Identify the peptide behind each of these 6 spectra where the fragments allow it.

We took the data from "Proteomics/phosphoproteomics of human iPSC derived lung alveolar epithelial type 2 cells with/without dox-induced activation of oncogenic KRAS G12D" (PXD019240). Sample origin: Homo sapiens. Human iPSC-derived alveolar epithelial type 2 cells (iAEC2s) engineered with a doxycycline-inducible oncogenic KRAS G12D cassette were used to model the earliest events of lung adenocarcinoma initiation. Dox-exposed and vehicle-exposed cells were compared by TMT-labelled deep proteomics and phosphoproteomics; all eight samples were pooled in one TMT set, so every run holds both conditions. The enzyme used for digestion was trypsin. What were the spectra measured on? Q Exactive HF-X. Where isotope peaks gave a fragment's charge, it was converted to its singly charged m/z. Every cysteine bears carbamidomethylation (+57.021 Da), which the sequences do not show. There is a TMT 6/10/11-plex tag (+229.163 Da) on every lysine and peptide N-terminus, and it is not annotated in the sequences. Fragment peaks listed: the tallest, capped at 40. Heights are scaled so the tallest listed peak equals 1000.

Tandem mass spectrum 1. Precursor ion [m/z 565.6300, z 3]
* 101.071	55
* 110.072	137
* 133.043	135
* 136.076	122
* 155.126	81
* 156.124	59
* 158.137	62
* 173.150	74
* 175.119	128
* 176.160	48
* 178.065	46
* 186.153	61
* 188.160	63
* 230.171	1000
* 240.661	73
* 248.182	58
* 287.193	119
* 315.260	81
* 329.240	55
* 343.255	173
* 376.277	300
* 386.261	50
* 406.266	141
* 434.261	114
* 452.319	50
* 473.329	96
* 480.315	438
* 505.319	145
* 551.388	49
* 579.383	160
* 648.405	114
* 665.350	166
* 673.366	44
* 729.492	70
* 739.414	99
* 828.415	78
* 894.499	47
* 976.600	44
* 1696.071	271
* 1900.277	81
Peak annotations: y1+ +K = 376.277 | y2+ +E = 505.319 | y3+ +C = 665.350 | y4+ +Y = 828.415 | b1+ +I = 343.255 | b2+ +H = 480.315 | b2++ = 240.661 | b3+ +V = 579.383 | b4+ +C = 739.414 | a1+ = 315.260 | a2+ = 452.319 | a3+ = 551.388 | Q immonium = 101.071 | H immonium = 110.072 | C(cam) immonium = 133.043 | Y immonium = 136.076 | tag ion = 230.171
Putative peptide: IHVCQYCEK
Confidence: high
Alternatives: none in contention
Bond coverage: 8 of 8
Observed mass: 1693.868 Da

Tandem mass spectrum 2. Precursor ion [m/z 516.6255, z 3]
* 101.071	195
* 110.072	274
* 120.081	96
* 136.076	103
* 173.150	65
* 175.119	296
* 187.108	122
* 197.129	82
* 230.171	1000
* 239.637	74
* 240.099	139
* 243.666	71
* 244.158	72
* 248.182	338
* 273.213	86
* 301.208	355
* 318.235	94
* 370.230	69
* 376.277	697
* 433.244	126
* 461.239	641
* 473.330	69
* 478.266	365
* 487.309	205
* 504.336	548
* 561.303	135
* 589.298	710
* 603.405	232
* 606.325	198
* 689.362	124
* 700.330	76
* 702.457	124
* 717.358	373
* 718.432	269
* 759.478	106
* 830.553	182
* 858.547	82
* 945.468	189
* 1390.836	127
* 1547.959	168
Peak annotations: y1+ +K = 376.277 | y2+ +Q = 504.336 | y3+ +V = 603.405 | y4+ +D = 718.432 | b1+ +A = 301.208 | b2+ +C = 461.239 | b3+ +Q = 589.298 | b4+ +Q = 717.358 | b6+ +LD = 945.468 | y2-NH3+ = 487.309 | y2-NH3++ = 244.158 | b4-NH3+ = 700.330 | a1+ = 273.213 | a2+ = 433.244 | a3+ = 561.303 | a4+ = 689.362 | Q immonium = 101.071 | tag ion = 230.171
Putative peptide: ACQQLDVQK
Confidence: high
Alternatives: none in contention
Bond coverage: 8 of 8
Observed mass: 1546.855 Da

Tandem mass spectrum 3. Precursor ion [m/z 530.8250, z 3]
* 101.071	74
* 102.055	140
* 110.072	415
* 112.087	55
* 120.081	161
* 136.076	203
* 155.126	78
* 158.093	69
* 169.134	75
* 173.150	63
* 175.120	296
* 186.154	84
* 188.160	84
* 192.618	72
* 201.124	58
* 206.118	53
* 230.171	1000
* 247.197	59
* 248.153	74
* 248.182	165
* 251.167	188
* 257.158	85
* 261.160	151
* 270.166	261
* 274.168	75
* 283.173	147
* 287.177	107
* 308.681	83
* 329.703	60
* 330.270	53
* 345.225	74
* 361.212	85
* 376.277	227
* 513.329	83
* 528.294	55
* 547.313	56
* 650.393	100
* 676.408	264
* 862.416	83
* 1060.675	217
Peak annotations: nothing assigned
Putative peptide: not identified
Observed mass: 1589.453 Da

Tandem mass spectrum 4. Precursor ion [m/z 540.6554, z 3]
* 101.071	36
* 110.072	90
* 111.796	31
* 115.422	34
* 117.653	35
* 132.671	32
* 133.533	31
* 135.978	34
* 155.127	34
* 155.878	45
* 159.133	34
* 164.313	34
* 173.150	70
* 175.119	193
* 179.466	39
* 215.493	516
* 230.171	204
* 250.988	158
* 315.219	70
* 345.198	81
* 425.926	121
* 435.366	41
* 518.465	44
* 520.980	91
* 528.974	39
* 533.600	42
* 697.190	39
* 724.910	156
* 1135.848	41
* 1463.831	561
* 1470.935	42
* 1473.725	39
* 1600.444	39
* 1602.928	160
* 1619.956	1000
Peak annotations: y1+ +R = 175.119 | y3++ +PK = 315.219 | y6+++ +CKE = 425.926 | b1+ +D = 345.198 | precursor+ = 1619.956 | tag ion = 230.171
Putative peptide: DCKEPKR
Confidence: very low
Alternatives: none in contention
Observed mass: 1618.944 Da

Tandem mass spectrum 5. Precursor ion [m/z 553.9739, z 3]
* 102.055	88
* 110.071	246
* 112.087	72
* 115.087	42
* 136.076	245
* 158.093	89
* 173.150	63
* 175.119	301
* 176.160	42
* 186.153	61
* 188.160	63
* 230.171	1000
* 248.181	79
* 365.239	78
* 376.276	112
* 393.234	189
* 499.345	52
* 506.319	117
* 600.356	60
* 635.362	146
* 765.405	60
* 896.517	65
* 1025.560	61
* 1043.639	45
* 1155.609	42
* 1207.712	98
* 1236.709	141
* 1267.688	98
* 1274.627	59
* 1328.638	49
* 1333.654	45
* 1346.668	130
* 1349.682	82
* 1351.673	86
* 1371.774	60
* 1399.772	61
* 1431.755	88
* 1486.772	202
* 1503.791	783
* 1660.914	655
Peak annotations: y1+ +K = 376.276 | y4+ +TCQ = 765.405 | b3+ +LGV = 499.345 | H immonium = 110.071 | tag ion = 230.171
Putative peptide: LGVHCVTCQK
Confidence: very low
Alternatives: none in contention
Observed mass: 1658.900 Da

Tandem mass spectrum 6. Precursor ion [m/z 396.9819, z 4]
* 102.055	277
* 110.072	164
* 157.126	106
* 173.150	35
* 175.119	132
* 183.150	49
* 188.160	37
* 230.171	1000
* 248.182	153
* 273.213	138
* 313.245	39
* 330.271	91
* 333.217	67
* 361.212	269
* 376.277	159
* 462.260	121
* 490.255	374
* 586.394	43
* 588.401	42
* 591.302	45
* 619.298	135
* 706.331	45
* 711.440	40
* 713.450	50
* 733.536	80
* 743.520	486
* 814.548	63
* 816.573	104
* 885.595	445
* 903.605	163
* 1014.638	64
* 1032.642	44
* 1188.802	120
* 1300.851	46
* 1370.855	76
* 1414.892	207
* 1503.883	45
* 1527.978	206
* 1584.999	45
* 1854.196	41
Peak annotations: y1+ +K = 376.277 | y2+ +K = 733.536 | b1+ +M = 361.212 | y5-CH4SO+ = 1032.642 | a1+ = 333.217 | E immonium = 102.055 | tag ion = 230.171
Putative peptide: MQM[Oxidation]SEKK
Confidence: low
Alternatives: none in contention
Observed mass: 1583.898 Da